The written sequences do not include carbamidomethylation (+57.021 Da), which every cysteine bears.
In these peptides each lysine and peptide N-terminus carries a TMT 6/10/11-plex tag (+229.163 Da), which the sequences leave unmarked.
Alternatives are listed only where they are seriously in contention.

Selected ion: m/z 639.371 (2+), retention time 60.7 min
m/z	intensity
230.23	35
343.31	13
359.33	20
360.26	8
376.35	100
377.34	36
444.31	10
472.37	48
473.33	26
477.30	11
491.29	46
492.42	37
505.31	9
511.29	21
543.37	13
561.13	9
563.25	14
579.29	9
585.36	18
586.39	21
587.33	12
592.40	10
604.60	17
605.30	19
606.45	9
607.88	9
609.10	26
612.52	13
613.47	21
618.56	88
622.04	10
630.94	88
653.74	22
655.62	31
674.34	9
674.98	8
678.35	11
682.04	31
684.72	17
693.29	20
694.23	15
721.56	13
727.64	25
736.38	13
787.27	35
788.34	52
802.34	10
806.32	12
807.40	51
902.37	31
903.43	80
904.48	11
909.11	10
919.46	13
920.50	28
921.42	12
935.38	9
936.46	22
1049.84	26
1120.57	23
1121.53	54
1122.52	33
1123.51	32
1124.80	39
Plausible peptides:
#1 EILSDDK 98%
PTMs: only the fixed ones
Formula: C50[13C]8H98N10[15N]2O19
Cleavages seen: 5 of 6
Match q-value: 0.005
Neutral mass: 1276.727 Da
Residues whose order the peaks leave open: S4-D5
Fragment assignments: 359.33 -> b1 or y1-NH3; 376.35 -> y1; 377.34 -> y1 isotope; 444.31 -> a2; 472.37 -> b2; 491.29 -> y2; 585.36 -> b3; 693.29 -> y4; 787.27 -> b5; 806.32 -> y5; 902.37 -> b6; 919.46 -> y6

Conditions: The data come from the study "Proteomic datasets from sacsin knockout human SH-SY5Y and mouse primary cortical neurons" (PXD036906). The sample under study is from Mus musculus. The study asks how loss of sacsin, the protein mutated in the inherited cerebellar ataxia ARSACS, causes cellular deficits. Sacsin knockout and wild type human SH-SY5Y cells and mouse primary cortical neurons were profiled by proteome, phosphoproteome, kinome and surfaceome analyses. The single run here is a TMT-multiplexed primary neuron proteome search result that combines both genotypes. Proteins were proteolysed with trypsin. Fragmented by CID. Fragments were measured at unit resolution, so match them within 0.5 m/z.